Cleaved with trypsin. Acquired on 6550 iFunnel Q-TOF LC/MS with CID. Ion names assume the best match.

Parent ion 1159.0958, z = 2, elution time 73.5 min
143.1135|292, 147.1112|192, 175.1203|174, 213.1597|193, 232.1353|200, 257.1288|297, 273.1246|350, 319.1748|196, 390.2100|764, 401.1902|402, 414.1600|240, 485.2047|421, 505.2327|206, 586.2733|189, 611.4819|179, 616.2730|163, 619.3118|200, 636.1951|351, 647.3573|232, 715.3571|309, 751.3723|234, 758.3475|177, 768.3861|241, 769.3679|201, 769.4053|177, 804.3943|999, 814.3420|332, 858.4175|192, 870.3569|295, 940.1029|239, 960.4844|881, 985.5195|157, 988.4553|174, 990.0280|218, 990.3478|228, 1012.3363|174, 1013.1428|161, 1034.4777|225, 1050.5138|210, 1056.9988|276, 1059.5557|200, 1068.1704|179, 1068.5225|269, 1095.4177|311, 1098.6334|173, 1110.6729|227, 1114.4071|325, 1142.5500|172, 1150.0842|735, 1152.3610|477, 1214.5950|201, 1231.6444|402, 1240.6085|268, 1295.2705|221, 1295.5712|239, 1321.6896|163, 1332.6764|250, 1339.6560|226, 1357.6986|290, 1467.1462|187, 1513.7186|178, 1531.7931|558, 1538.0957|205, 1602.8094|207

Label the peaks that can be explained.
y1 175.1203
y3 319.1748
y4 390.2100
y5 505.2327
b7 715.3571
b8-H2O 768.3861
b8-NH3 769.3679
y7 804.3943
y9 960.4844
y10 1059.5557
b11-H2O 1068.5225
prec-H2O++ 1150.0842
y12-NH3 1214.5950
y12 1231.6444
b13-H2O 1240.6085
y13 1332.6764
b14 1357.6986
y15 1531.7931
y16 1602.8094

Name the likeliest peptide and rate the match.
VATESNLAAQTATVGVWIDAGSR
Conf.: 99%